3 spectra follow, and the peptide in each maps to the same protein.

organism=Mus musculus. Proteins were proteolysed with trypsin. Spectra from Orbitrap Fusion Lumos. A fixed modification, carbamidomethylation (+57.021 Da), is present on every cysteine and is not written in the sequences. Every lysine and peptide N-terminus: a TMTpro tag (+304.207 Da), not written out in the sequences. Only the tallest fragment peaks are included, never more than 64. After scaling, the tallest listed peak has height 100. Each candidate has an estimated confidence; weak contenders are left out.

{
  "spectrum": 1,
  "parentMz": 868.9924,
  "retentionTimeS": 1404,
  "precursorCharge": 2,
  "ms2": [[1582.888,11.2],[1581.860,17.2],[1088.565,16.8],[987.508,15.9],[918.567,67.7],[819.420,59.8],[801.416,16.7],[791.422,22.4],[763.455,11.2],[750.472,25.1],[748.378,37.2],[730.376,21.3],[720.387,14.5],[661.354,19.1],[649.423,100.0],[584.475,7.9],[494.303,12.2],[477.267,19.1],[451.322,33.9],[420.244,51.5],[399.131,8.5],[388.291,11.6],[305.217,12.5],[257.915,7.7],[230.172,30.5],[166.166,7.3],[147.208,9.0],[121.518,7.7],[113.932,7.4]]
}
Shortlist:
1) DGPSSAPATPTK - high
Interpreted peaks: 451.322 y1 +K, 649.423 y3 +PT, 750.472 y4 +T, 918.567 y6 +PA, 420.244 b1 +D, 477.267 b2 +G, 661.354 b4 +PS, 748.378 b5 +S, 819.420 b6 +A, 987.508 b8 +PA, 1088.565 b9 +T, 730.376 b5-H2O, 801.416 b6-H2O, 720.387 a5, 791.422 a6, 305.217 intact tag

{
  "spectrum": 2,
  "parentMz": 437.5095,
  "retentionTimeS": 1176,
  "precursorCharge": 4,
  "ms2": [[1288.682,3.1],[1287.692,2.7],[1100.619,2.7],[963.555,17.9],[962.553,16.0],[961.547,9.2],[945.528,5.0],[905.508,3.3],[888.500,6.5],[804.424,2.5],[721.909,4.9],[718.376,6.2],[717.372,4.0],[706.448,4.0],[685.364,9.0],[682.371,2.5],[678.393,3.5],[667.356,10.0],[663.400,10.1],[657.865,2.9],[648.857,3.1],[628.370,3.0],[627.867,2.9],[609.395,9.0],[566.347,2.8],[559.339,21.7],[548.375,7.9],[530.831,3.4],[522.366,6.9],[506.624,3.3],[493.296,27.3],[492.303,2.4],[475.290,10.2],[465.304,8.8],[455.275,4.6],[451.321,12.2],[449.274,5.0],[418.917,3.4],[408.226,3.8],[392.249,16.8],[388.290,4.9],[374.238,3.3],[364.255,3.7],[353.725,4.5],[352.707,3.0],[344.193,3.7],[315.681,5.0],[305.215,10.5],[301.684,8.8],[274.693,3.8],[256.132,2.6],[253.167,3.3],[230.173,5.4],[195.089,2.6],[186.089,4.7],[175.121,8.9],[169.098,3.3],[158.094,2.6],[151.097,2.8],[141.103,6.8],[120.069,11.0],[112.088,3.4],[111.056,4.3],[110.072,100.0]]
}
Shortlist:
1) STHGQLRPDK - high
Interpreted peaks: 451.321 y1 +K, 566.347 y2 +D, 663.400 y3 +P, 530.831 y6^2 +QLR, 559.339 y7^2 +G, 627.867 y8^2 +H, 418.917 y8^3, 678.393 y9^2 +T, 392.249 b1 +S, 493.296 b2 +T, 315.681 b3^2 +H, 344.193 b4^2 +G, 408.226 b5^2 +Q, 648.857 b9^2, 475.290 b2-H2O, 364.255 a1, 465.304 a2, 158.094 internal GQ-CO, 186.089 internal GQ, 195.089 internal HG, 455.275 internal GQLR, 110.072 imm. H, 112.088 imm. R-NH3, 305.215 intact tag, 628.370 y8^2 iso1

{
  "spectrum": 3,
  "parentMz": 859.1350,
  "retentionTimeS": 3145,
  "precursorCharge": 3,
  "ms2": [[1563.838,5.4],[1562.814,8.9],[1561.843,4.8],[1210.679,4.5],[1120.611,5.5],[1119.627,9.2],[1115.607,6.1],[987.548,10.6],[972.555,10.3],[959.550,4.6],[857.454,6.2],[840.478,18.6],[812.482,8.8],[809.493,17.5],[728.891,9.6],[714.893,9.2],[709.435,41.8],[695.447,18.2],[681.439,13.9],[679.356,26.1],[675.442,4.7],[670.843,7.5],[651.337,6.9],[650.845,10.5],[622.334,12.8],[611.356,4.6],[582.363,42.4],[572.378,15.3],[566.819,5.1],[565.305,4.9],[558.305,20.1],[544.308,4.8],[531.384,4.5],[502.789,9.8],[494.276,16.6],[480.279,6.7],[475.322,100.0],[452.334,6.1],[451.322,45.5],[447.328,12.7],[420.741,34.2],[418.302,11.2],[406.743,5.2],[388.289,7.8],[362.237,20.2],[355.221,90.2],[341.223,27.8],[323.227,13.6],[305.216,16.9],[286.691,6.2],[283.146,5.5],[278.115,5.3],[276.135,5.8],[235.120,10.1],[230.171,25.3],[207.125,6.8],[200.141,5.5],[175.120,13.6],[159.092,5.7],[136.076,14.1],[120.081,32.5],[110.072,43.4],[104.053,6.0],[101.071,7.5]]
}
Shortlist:
1) GLPHMFQQGGVFYNIMK - high
Interpreted peaks: 451.322 y1 +K, 582.363 y2 +M, 695.447 y3 +I, 809.493 y4 +N, 972.555 y5 +Y, 1119.627 y6 +F, 362.237 b1 +G, 475.322 b2 +L, 572.378 b3 +P, 709.435 b4 +H, 355.221 b4^2, 840.478 b5 +M, 420.741 b5^2, 987.548 b6 +F, 494.276 b6^2, 1115.607 b7 +Q, 558.305 b7^2, 622.334 b8^2 +Q, 650.845 b9^2 +G, 679.356 b10^2 +G, 728.891 b11^2 +V, 670.843 b10-NH3^2, 447.328 a2, 681.439 a4, 812.482 a5, 959.550 a6, 207.125 internal PH-CO, 235.120 internal PH, 276.135 internal FQ, 278.115 internal YN, 101.071 imm. Q, 104.053 imm. M, 110.072 imm. H, 120.081 imm. F, 136.076 imm. Y, 305.216 intact tag

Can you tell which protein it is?
Deubiquitinating protein VCPIP1 (Vcpip1, Q8CDG3).

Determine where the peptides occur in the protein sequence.
STHGQLRPDK (496-505), DGPSSAPATPTK (752-763), GLPHMFQQGGVFYNIMK (912-928).

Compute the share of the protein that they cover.
Together they cover 39 out of 1220 residues (3%).